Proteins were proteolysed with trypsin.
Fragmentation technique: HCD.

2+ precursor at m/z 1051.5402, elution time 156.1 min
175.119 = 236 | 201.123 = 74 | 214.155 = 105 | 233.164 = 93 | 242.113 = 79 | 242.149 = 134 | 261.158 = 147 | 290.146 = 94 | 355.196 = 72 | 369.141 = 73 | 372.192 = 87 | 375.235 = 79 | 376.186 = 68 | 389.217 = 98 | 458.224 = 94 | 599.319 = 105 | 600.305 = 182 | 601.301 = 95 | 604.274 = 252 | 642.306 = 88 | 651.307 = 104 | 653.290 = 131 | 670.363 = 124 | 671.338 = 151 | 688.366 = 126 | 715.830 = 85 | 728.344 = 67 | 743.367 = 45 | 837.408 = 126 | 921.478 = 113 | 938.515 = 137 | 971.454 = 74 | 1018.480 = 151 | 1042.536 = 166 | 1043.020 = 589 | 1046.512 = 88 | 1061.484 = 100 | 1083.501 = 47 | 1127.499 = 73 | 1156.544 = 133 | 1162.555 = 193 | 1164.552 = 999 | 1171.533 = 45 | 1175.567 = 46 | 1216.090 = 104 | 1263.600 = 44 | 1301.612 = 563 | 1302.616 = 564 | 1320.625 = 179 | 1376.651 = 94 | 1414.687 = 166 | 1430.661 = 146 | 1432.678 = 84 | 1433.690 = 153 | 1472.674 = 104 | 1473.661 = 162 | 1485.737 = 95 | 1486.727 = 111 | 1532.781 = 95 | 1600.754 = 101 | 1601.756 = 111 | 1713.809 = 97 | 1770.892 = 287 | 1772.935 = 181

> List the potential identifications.
QLFLDAIHPTEAIFSEDR - 90%

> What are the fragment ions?
ion	m/z
y1	175.119
a2	214.155
internal LF-CO	233.164
b2	242.149
internal LF	261.158
y2	290.146
b3-NH3	372.192
internal FLD	376.186
b3	389.217
b5-H2O	599.319
b5-NH3	600.305
y11-H2O++	642.306
y11++	651.307
y5	653.290
b6-H2O	670.363
b6-NH3	671.338
b6	688.366
y13++	743.367
y7	837.408
b8-NH3	921.478
b8	938.515
precursor-H2O++	1042.536
precursor-NH3++	1043.020
y10	1164.552
y11	1301.612
y11 13C	1302.616
y12	1414.687
y13	1485.737
y14	1600.754
y14 13C	1601.756

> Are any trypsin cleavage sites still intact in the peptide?
Count: 0.

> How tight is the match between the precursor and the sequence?
Theoretical m/z = 1051.5313, thus error = +8.5 ppm.

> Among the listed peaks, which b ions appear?
b2, b3, b6 and b8.

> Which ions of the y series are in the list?
y1, y2, y5, y7, y10, y11, y12, y13 and y14.